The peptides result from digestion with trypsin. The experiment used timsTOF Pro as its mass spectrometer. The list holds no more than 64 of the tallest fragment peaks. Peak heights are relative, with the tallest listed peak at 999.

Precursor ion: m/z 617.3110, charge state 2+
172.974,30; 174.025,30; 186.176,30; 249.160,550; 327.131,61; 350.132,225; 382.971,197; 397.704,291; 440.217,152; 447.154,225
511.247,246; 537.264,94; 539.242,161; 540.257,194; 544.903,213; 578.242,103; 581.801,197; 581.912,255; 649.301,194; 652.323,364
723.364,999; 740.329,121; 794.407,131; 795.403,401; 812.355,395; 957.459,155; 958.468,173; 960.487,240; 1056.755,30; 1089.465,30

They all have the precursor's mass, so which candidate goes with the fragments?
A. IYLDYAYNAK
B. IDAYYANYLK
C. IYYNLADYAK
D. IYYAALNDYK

IYYAALNDYK, listed as D. Compare the matched b and y ions: 1 for A, 0 for B, 4 for C and 8 for D.

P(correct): 0.99
Assignments: 539.242 y4, 652.323 y5, 723.364 y6, 794.407 y7, 397.704 y7++, 957.459 y8, 440.217 b3, 511.247 b4, 249.160 a2, 327.131 internal YY, 958.468 y8 isotope